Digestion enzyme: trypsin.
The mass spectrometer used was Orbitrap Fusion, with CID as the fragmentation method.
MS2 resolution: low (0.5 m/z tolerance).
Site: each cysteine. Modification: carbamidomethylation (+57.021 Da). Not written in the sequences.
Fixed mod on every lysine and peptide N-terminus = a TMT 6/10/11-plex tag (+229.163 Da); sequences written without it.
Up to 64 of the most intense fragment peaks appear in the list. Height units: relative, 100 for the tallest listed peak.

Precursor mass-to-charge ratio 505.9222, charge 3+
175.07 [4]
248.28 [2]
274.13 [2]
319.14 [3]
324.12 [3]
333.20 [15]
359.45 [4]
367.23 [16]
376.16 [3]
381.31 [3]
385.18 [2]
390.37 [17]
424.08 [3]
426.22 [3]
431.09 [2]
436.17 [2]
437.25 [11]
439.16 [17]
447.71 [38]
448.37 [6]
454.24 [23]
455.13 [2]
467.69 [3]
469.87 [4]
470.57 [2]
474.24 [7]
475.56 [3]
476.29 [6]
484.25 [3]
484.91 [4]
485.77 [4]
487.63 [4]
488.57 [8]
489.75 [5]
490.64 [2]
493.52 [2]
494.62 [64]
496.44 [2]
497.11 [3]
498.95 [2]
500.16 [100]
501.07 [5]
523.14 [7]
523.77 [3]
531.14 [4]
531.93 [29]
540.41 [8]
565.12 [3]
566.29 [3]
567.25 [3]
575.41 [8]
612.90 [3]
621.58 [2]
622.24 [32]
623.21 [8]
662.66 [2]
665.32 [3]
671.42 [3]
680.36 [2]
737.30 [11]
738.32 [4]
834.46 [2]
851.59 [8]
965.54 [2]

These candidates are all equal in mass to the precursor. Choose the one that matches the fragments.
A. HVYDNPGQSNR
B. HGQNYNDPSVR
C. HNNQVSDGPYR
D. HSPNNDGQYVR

HSPNNDGQYVR, candidate D.

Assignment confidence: confident
Fragment annotation:
y1 175.07
y2 274.13
b4(2+) 333.20
b1 367.23
b5(2+) 390.37
y3 437.25
b6-17(2+) or b6-18(2+) 439.16
b6(2+) 447.71
b2 454.24
b2 13C 455.13
b7(2+) 476.29
precursor-18(3+) 500.16
y9(2+) 531.93
b8(2+) 540.41
y10(2+) 575.41
y5 or b9(2+) 622.24
b4 665.32
b10(2+) 671.42
y6 737.30
y6 13C 738.32